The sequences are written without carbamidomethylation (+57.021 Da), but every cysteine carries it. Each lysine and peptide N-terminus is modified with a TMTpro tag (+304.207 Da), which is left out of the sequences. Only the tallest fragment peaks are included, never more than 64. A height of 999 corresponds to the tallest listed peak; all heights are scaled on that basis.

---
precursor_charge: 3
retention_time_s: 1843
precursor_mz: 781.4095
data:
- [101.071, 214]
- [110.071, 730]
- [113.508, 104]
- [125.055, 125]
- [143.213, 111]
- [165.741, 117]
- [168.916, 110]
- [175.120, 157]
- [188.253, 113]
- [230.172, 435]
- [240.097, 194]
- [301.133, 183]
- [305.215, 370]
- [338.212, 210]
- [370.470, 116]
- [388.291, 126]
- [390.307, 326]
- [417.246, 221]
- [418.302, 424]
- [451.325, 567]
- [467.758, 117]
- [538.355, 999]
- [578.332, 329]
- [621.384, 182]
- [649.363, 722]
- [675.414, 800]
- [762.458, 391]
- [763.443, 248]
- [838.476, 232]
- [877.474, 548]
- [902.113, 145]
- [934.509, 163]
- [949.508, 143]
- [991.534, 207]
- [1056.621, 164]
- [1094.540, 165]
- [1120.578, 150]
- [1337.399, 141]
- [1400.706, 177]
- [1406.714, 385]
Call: LCALDGGQEQQYHSK, confident, 99%
Calculated monoisotopic mass: 2341.1982 Da
Precursor error: +3.6 ppm
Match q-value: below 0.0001
Marked peaks:
Imm-Q	101.07
Imm-H	110.07
int. YH	301.13
intact tag	305.22
y3++	338.21
a1	390.31
b1	418.30
y1	451.33
y2	538.36
b2	578.33
a3	621.38
b3	649.36
y3	675.41
b4	762.46
y4	838.48
b5	877.47
b6	934.51
y5-NH3	949.51
b7	991.53

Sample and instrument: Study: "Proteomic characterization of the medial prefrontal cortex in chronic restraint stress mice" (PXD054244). The sample originates from Mus musculus. Experimental condition: material: medial prefrontal cortex. The protein sample was treated with trypsin for digestion. Mass spectrometer: Orbitrap Fusion Lumos.